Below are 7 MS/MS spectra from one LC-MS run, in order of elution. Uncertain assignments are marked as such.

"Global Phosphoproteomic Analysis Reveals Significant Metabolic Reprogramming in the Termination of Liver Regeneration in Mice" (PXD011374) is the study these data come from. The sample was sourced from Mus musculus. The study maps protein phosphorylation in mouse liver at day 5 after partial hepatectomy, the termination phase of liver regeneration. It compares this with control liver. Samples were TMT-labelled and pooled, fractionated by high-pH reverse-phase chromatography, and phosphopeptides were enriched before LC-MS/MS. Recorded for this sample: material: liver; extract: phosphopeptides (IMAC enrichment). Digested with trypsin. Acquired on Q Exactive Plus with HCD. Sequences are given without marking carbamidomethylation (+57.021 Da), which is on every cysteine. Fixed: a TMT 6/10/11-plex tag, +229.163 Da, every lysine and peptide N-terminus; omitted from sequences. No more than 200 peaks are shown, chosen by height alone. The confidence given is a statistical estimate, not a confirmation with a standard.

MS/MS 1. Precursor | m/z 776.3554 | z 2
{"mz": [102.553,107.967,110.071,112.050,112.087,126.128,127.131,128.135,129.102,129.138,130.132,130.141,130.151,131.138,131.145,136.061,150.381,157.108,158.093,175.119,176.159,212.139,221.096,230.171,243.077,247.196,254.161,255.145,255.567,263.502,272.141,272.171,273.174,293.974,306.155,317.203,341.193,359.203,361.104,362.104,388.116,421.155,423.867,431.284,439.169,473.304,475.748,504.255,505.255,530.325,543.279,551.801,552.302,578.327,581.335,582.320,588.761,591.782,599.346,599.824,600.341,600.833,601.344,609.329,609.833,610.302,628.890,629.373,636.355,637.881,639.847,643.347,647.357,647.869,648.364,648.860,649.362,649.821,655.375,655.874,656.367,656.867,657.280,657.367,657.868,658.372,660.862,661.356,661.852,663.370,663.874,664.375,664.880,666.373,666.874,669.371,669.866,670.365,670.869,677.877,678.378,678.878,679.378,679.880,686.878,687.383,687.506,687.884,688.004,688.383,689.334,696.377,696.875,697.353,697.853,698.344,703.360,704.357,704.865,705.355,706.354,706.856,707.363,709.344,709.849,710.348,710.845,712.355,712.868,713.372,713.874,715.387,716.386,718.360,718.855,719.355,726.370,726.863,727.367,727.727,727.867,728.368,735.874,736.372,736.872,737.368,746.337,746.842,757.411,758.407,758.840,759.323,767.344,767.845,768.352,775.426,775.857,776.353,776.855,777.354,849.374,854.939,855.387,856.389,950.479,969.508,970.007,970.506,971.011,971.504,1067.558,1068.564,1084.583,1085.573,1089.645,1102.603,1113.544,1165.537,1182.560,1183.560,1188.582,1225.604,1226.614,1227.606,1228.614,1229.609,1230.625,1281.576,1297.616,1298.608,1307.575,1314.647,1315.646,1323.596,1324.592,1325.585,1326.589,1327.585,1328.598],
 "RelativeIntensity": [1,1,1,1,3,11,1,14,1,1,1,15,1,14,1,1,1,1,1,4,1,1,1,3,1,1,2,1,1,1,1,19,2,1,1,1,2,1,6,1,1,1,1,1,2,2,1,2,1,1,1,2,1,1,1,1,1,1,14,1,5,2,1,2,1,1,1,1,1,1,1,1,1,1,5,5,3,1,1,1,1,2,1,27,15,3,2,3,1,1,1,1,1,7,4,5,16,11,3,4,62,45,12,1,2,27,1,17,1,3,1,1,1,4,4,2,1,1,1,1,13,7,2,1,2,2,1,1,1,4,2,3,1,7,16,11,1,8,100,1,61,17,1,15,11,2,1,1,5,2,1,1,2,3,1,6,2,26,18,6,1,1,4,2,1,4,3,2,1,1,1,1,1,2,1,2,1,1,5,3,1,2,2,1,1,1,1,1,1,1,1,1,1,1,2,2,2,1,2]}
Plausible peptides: {"SRGS(+79.97)PRYS(+79.97)PR": "fairly confident, 95%"}
Calculated mass: 1550.6959 Da
Precursor mass error: +0.2 ppm
Matched intensity: 42%
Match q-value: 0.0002
Stretches of unproven order: P5-R6
Fragment assignments: 175.119 (y1+); 272.171 (y2+); 439.169 (y3+); 855.387 (y6+); 317.203 (b1+); 473.304 (b2+); 530.325 (b3+); 950.479 (b6+); 1113.544 (b7+); 157.108 (y1-H2O+); 158.093 (y1-NH3+); 254.161 (y2-H2O+); 255.145 (y2-NH3+); 341.193 (y3-H3PO4+); 421.155 (y3-H2O+); 504.255 (y4-H3PO4+); 757.411 (y6-H3PO4+); 599.346 (b4-H3PO4+); 1182.560 (b8-H3PO4+); 591.782 (b8-H3PO4++); 727.367 (parent-H3PO4++); 767.344 (parent-H2O++); 767.845 (parent-NH3++); 776.353 (parent++); 112.087 (R-NH3 immonium); 230.171 (cleaved tag); 126.128 (tag reporter); 127.131 (tag reporter); 128.135 (tag reporter); 129.138 (tag reporter); 130.132 (tag reporter); 130.141 (tag reporter); 131.138 (tag reporter); 131.145 (tag reporter); 273.174 (y2+ 13C); 505.255 (y4-H3PO4+ 13C); 727.867 (parent-H3PO4++ 13C); 728.368 (parent-H3PO4++ 13C2); 768.352 (parent-NH3++ 13C); 776.855 (parent++ 13C); 777.354 (parent++ 13C2); 856.389 (y6+ 13C); 1183.560 (b8-H3PO4+ 13C)

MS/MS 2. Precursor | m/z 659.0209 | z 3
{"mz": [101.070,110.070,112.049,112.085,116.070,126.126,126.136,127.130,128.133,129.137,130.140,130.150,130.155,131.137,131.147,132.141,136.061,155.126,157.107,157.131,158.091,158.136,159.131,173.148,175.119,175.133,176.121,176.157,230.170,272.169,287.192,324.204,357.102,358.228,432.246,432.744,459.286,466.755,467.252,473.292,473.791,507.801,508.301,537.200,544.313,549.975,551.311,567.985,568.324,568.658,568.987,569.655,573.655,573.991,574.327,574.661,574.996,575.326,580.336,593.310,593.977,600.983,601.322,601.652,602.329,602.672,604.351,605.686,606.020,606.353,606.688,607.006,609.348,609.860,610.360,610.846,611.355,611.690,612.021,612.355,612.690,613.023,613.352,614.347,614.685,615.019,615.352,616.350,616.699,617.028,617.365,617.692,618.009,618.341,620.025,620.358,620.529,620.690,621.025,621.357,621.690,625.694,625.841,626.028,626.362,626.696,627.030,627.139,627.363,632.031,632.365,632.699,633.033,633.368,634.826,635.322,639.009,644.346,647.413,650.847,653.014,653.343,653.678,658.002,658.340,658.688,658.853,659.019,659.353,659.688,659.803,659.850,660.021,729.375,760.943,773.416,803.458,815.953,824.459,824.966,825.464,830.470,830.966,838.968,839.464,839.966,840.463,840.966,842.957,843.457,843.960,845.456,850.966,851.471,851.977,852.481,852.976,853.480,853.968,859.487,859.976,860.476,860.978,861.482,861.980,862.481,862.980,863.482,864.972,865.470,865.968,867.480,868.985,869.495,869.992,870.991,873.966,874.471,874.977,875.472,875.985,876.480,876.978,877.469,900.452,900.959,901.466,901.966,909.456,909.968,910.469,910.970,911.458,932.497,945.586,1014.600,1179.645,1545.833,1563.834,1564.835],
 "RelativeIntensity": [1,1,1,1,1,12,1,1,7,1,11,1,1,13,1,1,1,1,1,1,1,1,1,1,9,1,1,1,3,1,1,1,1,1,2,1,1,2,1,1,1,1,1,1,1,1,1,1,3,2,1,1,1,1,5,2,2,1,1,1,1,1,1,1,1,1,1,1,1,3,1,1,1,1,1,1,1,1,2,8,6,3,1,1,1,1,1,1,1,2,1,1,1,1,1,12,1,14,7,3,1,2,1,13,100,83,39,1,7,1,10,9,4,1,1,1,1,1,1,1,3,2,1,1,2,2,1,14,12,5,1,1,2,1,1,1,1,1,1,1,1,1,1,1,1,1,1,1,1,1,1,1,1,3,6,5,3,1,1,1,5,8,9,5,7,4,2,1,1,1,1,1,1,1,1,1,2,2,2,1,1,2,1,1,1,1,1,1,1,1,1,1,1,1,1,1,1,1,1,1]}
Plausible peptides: {"GATKES(+79.97)SEKDR": "fairly confident, 85%", "other": "doubtful, 15%"}
Calculated mass: 1974.0392 Da
Precursor mass error: +0.9 ppm
Matched intensity: 61%
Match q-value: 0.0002
Stretches of unproven order: T3-E5, S7-E8, K9-D10
Fragment assignments: 175.119 (y1+); 647.413 (y3+); 324.204 (y3++); 432.246 (y5++); 287.192 (b1+); 358.228 (b2+); 945.586 (b5+); 473.292 (b5++); 900.959 (b10++); 157.107 (y1-H2O+); 158.091 (y1-NH3+); 845.456 (y5-H2O+); 932.497 (y6-H3PO4+); 466.755 (y6-H3PO4++); 1014.600 (b6-H3PO4+); 507.801 (b6-H3PO4++); 551.311 (b7-H3PO4++); 851.977 (b10-H3PO4++); 626.362 (parent-H3PO4+++); 653.014 (parent-H2O+++); 659.019 (parent+++); 112.085 (R-NH3 immonium); 230.170 (cleaved tag); 126.126 (tag reporter); 126.136 (tag reporter); 127.130 (tag reporter); 128.133 (tag reporter); 129.137 (tag reporter); 130.140 (tag reporter); 131.137 (tag reporter); 131.147 (tag reporter); 132.141 (tag reporter 13C); 176.121 (y1+ 13C); 432.744 (y5++ 13C); 467.252 (y6-H3PO4++ 13C); 473.791 (b5++ 13C); 508.301 (b6-H3PO4++ 13C); 626.696 (parent-H3PO4+++ 13C); 627.030 (parent-H3PO4+++ 13C2); 627.363 (parent-H3PO4+++ 13C3); 653.343 (parent-H2O+++ 13C); 653.678 (parent-H2O+++ 13C2); 659.353 (parent+++ 13C); 659.688 (parent+++ 13C2); 660.021 (parent+++ 13C3); 852.481 (b10-H3PO4++ 13C); 852.976 (b10-H3PO4++ 13C2); 853.480 (b10-H3PO4++ 13C3); 901.466 (b10++ 13C); 901.966 (b10++ 13C2)

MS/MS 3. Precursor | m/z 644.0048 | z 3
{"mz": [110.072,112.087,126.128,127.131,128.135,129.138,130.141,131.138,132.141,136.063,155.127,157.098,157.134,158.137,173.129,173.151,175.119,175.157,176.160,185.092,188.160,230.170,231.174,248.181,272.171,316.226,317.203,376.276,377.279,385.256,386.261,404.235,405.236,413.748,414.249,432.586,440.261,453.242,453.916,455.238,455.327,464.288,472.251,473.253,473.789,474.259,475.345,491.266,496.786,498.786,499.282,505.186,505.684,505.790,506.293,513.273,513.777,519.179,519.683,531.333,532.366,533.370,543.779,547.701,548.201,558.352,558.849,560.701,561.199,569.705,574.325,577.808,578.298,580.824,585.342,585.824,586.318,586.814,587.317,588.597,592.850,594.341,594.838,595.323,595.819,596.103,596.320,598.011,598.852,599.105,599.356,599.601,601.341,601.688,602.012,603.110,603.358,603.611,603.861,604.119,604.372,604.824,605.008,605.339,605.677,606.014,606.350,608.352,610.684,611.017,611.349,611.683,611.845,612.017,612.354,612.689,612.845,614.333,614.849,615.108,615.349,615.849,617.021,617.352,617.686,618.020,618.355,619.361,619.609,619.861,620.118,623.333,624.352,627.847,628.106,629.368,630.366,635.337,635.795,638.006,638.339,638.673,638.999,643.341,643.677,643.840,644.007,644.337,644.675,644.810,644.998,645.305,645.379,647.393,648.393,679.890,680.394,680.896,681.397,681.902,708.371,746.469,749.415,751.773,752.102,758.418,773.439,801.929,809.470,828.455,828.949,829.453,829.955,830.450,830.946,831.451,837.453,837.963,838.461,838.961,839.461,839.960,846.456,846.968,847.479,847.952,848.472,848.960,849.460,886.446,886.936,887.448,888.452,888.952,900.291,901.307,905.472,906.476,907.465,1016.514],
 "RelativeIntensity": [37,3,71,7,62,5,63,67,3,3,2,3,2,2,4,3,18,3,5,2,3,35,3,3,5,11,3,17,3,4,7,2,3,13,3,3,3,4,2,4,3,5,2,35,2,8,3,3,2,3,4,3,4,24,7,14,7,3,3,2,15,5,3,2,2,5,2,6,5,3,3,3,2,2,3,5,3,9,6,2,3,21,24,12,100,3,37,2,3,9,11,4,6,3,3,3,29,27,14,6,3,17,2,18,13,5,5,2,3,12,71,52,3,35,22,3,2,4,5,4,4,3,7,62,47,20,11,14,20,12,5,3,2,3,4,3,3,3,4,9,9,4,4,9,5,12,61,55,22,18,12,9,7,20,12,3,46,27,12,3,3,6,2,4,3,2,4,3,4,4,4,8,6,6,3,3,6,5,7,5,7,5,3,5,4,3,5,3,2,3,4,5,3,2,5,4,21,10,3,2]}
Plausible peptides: {"SSS(+79.97)PKPQGCSK": "leaning, 65%", "SS(+79.97)SPKPQGCSK": "doubtful, 15%", "other": "doubtful, 20%"}
Too few site-determining ions to place the modification firmly.
Fragment assignments for the leading candidate: 376.276 (y1+); 623.333 (y3+); 905.472 (y6+); 453.242 (y6++); 680.394 (y8++); 317.203 (b1+); 404.235 (b2+); 513.273 (b5++); 758.418 (y10-H3PO4++); 473.253 (b3-H3PO4+); 464.288 (b5-H3PO4++); 611.349 (parent-H3PO4+++); 638.006 (parent-H2O+++); 644.007 (parent+++); 230.170 (cleaved tag); 126.128 (tag reporter); 127.131 (tag reporter); 128.135 (tag reporter); 129.138 (tag reporter); 130.141 (tag reporter); 131.138 (tag reporter); 132.141 (tag reporter 13C); 231.174 (cleaved tag 13C); 377.279 (y1+ 13C); 474.259 (b3-H3PO4+ 13C); 513.777 (b5++ 13C); 611.683 (parent-H3PO4+++ 13C); 612.017 (parent-H3PO4+++ 13C2); 612.354 (parent-H3PO4+++ 13C3); 638.339 (parent-H2O+++ 13C); 638.673 (parent-H2O+++ 13C2); 644.337 (parent+++ 13C); 644.675 (parent+++ 13C2); 680.896 (y8++ 13C); 681.397 (y8++ 13C2); 681.902 (y8++ 13C3); 906.476 (y6+ 13C)

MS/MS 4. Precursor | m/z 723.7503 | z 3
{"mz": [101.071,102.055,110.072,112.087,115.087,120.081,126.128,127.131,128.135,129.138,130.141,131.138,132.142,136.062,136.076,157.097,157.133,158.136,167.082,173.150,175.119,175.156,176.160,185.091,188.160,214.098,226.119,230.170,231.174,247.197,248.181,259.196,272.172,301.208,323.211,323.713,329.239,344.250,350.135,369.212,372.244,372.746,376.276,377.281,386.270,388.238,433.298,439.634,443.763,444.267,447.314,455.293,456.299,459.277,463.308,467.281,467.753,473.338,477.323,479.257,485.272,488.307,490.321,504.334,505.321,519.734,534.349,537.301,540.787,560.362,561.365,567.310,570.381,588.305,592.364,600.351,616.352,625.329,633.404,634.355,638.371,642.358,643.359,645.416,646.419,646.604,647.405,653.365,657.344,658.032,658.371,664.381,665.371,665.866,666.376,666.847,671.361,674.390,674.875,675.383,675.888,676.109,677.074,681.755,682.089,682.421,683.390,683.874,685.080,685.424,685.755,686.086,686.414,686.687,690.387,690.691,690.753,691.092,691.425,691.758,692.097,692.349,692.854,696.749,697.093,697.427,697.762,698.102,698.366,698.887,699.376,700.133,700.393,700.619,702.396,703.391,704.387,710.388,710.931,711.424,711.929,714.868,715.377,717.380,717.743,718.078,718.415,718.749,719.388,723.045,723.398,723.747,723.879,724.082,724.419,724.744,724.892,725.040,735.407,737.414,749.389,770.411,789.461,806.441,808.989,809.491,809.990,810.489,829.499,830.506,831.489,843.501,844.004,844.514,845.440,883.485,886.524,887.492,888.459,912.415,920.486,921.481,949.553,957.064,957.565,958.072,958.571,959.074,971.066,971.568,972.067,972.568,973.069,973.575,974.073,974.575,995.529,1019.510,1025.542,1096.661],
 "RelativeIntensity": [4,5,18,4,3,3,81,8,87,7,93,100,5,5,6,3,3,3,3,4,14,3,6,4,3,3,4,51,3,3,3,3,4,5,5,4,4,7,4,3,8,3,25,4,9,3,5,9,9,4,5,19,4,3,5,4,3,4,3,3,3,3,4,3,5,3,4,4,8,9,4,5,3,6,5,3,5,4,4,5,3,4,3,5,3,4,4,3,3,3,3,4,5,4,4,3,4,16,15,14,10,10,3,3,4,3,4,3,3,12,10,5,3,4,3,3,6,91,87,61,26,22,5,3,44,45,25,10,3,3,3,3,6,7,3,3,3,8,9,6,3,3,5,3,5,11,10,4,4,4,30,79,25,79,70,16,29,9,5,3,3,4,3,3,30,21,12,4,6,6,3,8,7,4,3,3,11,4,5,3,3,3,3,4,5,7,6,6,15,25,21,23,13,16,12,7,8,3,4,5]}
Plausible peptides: {"RS(+79.97)PVPARPLPPTSQK": "confident, 99%"}
Calculated mass: 2168.2237 Da
Precursor mass error: +2.5 ppm
Matched intensity: 54%
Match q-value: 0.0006
Stretches of unproven order: P3-V4, P5-R7, P8-L9, P11-S13
Fragment assignments: 376.276 (y1+); 504.334 (y2+); 789.461 (y5+); 886.524 (y6+); 443.763 (y6++); 1096.661 (y8+); 710.931 (y11++); 808.989 (y13++); 386.270 (b1+); 749.389 (b4+); 537.301 (b7++); 642.358 (b9++); 674.390 (y4-H2O+); 843.501 (y14-H3PO4++); 883.485 (y14-H2O++); 455.293 (b2-H3PO4+); 488.307 (b7-H3PO4++); 691.092 (parent-H3PO4+++); 717.743 (parent-H2O+++); 718.078 (parent-NH3+++); 723.747 (parent+++); 101.071 (Q immonium); 112.087 (R-NH3 immonium); 230.170 (cleaved tag); 126.128 (tag reporter); 127.131 (tag reporter); 128.135 (tag reporter); 129.138 (tag reporter); 130.141 (tag reporter); 131.138 (tag reporter); 132.142 (tag reporter 13C); 231.174 (cleaved tag 13C); 377.281 (y1+ 13C); 444.267 (y6++ 13C); 456.299 (b2-H3PO4+ 13C); 691.425 (parent-H3PO4+++ 13C); 691.758 (parent-H3PO4+++ 13C2); 692.097 (parent-H3PO4+++ 13C3); 718.415 (parent-NH3+++ 13C); 718.749 (parent-NH3+++ 13C2); 724.082 (parent+++ 13C); 724.419 (parent+++ 13C2); 809.491 (y13++ 13C); 809.990 (y13++ 13C2); 810.489 (y13++ 13C3); 844.004 (y14-H3PO4++ 13C)

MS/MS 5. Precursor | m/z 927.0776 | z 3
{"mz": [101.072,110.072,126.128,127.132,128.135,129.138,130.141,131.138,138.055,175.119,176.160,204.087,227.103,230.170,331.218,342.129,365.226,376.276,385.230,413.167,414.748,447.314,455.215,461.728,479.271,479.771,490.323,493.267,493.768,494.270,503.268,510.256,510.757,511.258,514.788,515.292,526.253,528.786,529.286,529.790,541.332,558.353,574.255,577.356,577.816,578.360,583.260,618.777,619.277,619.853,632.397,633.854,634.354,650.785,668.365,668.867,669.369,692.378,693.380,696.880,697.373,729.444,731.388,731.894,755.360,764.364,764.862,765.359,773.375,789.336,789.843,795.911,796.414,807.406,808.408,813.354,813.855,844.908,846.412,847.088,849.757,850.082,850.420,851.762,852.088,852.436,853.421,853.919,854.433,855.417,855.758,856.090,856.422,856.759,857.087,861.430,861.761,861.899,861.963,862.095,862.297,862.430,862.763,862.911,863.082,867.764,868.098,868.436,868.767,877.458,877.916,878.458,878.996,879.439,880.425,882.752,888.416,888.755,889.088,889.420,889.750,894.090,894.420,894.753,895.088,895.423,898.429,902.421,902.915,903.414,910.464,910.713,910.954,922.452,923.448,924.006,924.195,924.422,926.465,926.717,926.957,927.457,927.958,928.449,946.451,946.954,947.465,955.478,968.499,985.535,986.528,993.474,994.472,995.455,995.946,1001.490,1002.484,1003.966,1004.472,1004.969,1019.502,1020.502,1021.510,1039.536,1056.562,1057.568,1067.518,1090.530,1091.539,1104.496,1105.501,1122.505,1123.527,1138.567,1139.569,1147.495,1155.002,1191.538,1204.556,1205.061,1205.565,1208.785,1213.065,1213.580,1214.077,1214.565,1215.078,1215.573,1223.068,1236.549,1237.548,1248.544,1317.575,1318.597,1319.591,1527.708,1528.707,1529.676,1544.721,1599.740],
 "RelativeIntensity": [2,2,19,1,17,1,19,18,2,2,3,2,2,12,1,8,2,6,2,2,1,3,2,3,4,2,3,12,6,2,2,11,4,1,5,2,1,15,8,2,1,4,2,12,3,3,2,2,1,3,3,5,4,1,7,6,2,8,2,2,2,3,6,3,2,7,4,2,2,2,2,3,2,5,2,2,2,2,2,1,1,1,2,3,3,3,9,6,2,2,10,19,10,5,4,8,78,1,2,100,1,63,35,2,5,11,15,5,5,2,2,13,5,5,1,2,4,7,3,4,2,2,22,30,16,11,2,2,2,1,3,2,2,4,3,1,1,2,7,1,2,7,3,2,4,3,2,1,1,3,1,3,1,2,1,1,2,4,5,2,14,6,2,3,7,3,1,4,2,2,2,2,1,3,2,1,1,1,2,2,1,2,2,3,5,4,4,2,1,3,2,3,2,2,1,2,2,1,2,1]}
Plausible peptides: {"TARPNSEAPLS(+79.97)GS(+79.97)EDADDSNK": "confident, 99%"}
Calculated mass: 2778.2152 Da
Precursor mass error: -1.5 ppm
Matched intensity: 31%
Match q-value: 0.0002
Stretches of unproven order: A2-R3, P4-N5, S6-E7, P9-L10, S11-S13, D15-A16
Fragment assignments: 376.276 (y1+); 490.323 (y2+); 577.356 (y3+); 692.378 (y4+); 807.406 (y5+); 993.474 (y7+); 1122.505 (y8+); 331.218 (b1+); 558.353 (b3+); 385.230 (b5++); 985.535 (b7+); 493.267 (b7++); 1056.562 (b8+); 528.786 (b8++); 633.854 (b10++); 1104.496 (y8-H2O+); 1105.501 (y8-NH3+); 1191.538 (y9-H3PO4+); 1248.544 (y10-H3PO4+); 813.354 (y13-H3PO4++); 541.332 (b3-NH3+); 968.499 (b7-NH3+); 1039.536 (b8-NH3+); 668.365 (b11-H3PO4++); 696.880 (b12-H3PO4++); 844.908 (b14-H3PO4++); 902.421 (b15-H3PO4++); 995.455 (b17-H3PO4++); 894.420 (parent-H3PO4+++); 230.170 (cleaved tag); 126.128 (tag reporter); 127.132 (tag reporter); 128.135 (tag reporter); 129.138 (tag reporter); 130.141 (tag reporter); 131.138 (tag reporter); 493.768 (b7++ 13C); 494.270 (b7++ 13C2); 529.286 (b8++ 13C); 529.790 (b8++ 13C2); 578.360 (y3+ 13C); 634.354 (b10++ 13C); 668.867 (b11-H3PO4++ 13C); 669.369 (b11-H3PO4++ 13C2); 693.380 (y4+ 13C); 808.408 (y5+ 13C); 813.855 (y13-H3PO4++ 13C); 894.753 (parent-H3PO4+++ 13C); 895.088 (parent-H3PO4+++ 13C2); 895.423 (parent-H3PO4+++ 13C3); 902.915 (b15-H3PO4++ 13C); 903.414 (b15-H3PO4++ 13C2); 994.472 (y7+ 13C); 1057.568 (b8+ 13C)

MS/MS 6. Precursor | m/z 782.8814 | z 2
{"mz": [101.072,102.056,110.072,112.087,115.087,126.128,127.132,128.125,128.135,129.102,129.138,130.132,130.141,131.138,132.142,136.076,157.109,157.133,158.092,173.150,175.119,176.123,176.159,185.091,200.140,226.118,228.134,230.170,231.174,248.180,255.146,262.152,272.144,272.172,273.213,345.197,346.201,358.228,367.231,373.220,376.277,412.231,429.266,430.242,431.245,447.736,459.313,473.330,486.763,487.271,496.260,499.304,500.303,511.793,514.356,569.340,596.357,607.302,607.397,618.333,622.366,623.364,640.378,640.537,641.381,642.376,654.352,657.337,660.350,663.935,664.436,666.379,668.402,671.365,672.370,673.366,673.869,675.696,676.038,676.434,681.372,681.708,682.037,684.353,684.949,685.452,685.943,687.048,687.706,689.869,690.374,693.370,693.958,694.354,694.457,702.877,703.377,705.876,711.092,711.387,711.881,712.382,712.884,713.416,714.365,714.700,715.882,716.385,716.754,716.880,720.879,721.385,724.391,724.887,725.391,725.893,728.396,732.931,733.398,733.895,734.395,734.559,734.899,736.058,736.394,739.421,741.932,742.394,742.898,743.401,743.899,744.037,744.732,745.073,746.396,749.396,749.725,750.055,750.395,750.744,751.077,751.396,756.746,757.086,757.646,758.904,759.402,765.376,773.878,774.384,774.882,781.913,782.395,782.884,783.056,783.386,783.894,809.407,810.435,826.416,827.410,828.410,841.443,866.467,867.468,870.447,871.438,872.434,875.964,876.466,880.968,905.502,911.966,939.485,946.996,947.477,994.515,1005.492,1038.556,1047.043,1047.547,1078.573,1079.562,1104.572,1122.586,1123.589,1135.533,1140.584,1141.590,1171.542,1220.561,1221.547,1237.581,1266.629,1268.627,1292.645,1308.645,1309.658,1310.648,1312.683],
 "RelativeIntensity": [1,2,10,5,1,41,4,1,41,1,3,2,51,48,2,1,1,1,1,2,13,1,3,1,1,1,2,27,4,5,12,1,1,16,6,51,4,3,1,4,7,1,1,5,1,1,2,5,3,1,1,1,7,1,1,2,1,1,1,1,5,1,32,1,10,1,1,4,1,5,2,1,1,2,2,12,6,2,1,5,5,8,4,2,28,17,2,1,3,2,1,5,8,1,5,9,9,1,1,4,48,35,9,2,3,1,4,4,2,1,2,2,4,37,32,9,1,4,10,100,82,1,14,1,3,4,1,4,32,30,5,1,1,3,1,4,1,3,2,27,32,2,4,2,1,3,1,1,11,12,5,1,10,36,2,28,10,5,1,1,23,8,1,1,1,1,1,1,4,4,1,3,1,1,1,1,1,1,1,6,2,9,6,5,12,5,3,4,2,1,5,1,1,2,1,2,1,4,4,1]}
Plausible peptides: {"DPSQTS(+79.97)PLGTPR": "fairly confident, 90%", "DPSQT(+79.97)SPLGTPR": "doubtful, 10%"}
Too few site-determining ions to place the modification firmly.
Calculated mass: 1563.7497 Da
Precursor mass error: -0.9 ppm
Matched intensity: 51%
Stretches of unproven order: P2-Q4, T5-S6, P7-L8
Fragment assignments for the leading candidate: 175.119 (y1+); 272.172 (y2+); 373.220 (y3+); 430.242 (y4+); 640.378 (y6+); 1220.561 (y11+); 345.197 (b1+); 657.337 (b4+); 1135.533 (b8+); 157.109 (y1-H2O+); 158.092 (y1-NH3+); 255.146 (y2-NH3+); 412.231 (y4-H2O+); 622.366 (y6-H2O+); 1122.586 (y11-H3PO4+); 827.410 (b6-H3PO4+); 733.895 (parent-H3PO4++); 773.878 (parent-H2O++); 782.884 (parent++); 101.072 (Q immonium); 112.087 (R-NH3 immonium); 230.170 (cleaved tag); 126.128 (tag reporter); 127.132 (tag reporter); 128.125 (tag reporter); 128.135 (tag reporter); 129.138 (tag reporter); 130.132 (tag reporter); 130.141 (tag reporter); 131.138 (tag reporter); 132.142 (tag reporter 13C); 176.123 (y1+ 13C); 231.174 (cleaved tag 13C); 346.201 (b1+ 13C); 431.245 (y4+ 13C); 623.364 (y6-H2O+ 13C); 641.381 (y6+ 13C); 734.395 (parent-H3PO4++ 13C); 734.899 (parent-H3PO4++ 13C2); 774.384 (parent-H2O++ 13C); 774.882 (parent-H2O++ 13C2); 783.386 (parent++ 13C); 783.894 (parent++ 13C2); 828.410 (b6-H3PO4+ 13C); 1123.589 (y11-H3PO4+ 13C)

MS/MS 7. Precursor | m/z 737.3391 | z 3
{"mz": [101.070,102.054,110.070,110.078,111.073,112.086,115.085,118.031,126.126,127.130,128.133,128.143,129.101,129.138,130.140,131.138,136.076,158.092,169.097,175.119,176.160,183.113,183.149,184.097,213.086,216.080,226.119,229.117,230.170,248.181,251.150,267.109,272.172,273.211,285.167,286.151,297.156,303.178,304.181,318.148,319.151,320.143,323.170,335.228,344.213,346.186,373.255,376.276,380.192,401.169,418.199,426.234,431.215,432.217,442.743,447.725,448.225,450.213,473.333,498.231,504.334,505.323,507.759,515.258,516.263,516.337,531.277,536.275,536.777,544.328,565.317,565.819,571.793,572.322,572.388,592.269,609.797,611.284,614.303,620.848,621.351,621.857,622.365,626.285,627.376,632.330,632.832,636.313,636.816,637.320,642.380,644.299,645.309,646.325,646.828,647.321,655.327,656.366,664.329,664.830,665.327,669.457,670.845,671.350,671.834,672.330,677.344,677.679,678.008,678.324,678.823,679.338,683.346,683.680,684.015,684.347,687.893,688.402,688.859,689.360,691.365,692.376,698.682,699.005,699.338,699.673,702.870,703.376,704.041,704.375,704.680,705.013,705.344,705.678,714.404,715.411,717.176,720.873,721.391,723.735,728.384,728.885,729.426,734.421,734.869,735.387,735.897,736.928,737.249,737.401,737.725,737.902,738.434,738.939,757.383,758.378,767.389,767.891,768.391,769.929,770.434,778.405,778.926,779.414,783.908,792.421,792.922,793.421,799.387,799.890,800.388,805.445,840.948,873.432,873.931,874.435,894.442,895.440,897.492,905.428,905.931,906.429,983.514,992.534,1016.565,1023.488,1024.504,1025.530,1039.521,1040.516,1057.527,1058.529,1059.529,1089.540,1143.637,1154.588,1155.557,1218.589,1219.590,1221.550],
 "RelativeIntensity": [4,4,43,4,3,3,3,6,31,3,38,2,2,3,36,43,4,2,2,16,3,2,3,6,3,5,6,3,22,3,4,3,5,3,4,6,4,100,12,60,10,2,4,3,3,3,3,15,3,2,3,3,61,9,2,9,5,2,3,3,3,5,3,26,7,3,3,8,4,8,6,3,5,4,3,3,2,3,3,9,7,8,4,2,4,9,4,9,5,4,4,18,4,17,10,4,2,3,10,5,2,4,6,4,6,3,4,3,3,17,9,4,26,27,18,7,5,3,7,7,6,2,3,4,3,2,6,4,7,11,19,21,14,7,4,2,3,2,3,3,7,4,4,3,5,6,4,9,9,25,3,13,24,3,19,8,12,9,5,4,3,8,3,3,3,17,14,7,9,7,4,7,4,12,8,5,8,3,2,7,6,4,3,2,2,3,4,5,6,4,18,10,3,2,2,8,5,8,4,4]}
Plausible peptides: {"NSLM(+15.99)SLS(+79.97)EEHLEPDQR": "fairly confident, 95%"}
Calculated mass: 2208.9925 Da
Precursor mass error: +1.3 ppm
Matched intensity: 41%
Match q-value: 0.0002
Stretches of unproven order: S2-L3, S5-E8, P13-D14
Fragment assignments: 175.119 (y1+); 303.178 (y2+); 515.258 (y4+); 644.299 (y5+); 757.383 (y6+); 894.442 (y7+); 447.725 (y7++); 1023.488 (y8+); 344.213 (b1+); 544.328 (b3+); 691.365 (b4+); 158.092 (y1-NH3+); 285.167 (y2-H2O+); 286.151 (y2-NH3+); 498.231 (y4-NH3+); 626.285 (y5-H2O+); 1221.550 (y10-H3PO4+); 611.284 (y10-H3PO4++); 714.404 (b5-CH4SO+); 1089.540 (b8-H3PO4+); 1218.589 (b9-H3PO4+); 678.324 (b10-H3PO4++); 734.869 (b11-H3PO4++); 799.387 (b12-H3PO4++); 905.428 (b14-H3PO4++); 516.337 (a3+); 704.680 (parent-H3PO4+++); 380.192 (int. EHL); 101.070 (Q immonium); 102.054 (E immonium); 110.070 (H immonium); 112.086 (R-NH3 immonium); 230.170 (cleaved tag); 126.126 (tag reporter); 127.130 (tag reporter); 128.133 (tag reporter); 129.138 (tag reporter); 130.140 (tag reporter); 131.138 (tag reporter); 111.073 (H immonium 13C); 304.181 (y2+ 13C); 448.225 (y7++ 13C); 516.263 (y4+ 13C); 678.823 (b10-H3PO4++ 13C); 705.013 (parent-H3PO4+++ 13C); 705.344 (parent-H3PO4+++ 13C2); 705.678 (parent-H3PO4+++ 13C3); 715.411 (b5-CH4SO+ 13C); 799.890 (b12-H3PO4++ 13C); 800.388 (b12-H3PO4++ 13C2); 895.440 (y7+ 13C); 905.931 (b14-H3PO4++ 13C); 906.429 (b14-H3PO4++ 13C2); 1219.590 (b9-H3PO4+ 13C)